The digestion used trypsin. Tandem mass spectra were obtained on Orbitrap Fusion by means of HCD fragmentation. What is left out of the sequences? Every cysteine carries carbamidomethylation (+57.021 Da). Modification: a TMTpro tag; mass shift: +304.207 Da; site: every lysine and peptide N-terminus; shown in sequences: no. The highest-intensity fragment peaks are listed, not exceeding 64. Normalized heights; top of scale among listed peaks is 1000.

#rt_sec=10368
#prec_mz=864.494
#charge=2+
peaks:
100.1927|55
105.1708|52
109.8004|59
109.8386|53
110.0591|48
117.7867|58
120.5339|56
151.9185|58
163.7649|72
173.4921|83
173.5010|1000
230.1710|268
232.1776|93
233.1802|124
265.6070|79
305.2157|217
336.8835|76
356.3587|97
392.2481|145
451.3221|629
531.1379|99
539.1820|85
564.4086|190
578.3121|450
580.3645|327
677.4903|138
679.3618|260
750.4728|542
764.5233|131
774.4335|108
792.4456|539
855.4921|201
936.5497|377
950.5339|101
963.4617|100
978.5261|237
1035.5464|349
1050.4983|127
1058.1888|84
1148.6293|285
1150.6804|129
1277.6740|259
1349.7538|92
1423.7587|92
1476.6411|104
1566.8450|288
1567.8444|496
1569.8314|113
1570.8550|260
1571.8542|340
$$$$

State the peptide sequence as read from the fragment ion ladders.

Precursor m/z = 864.494, charge = 2+, neutral mass = 1726.973 Da.

The y series is read from the C-terminus and starts from water plus a proton (19.018):
y1 451.3221: +432.3043 = K(+304.21)
y2 580.3645: +129.0424 = perhaps E
y4 750.4728: +170.1083 = possibly A + V, or G + L/I (order not shown)
y5 936.5497: +186.0769 = W
y7 1150.6804: +214.1307 = possibly L/I + T (order not shown)
Last y ion to MH+: 577.30 = possibly S + W, after taking off the terminal +304.21 (order not shown)

Reading the b ions from the N-terminus, with a proton (1.007) as the start:
b1 392.2481: +391.2408 = S with the terminal +304.21
b? 578.3121: +186.0640 = possibly W, or A + D, or E + G (order not shown)
b? 679.3618: +101.0497 = T
b? 792.4456: +113.0838 = L/I
b? 978.5261: +186.0805 = W
b? 1035.5464: +57.0203 = G
b? 1148.6293: +113.0829 = L/I
b? 1277.6740: +129.0447 = perhaps E
From the last b ion up to MH+ less water: 432.30 = K(+304.21)

Partial sequence: S(186.0640 Da)TLWGL(129.0447 Da)K. L is written for L/I.

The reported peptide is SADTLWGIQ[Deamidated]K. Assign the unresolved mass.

186.0640: AD, 186.064 by calculation
129.0447: Q[Deamidated], 129.043 by calculation
Whole peptide: calculated 1726.975 Da, measured 1726.973.

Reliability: confident
Assigned peaks:
305.2157 intact tag
392.2481 b1
451.3221 y1
578.3121 b3
580.3645 y2
679.3618 b4
750.4728 y4
774.4335 b5-H2O
792.4456 b5
855.4921 precursor-H2O 2+
936.5497 y5
950.5339 a6
978.5261 b6
1035.5464 b7
1148.6293 b8
1150.6804 y7
1277.6740 b9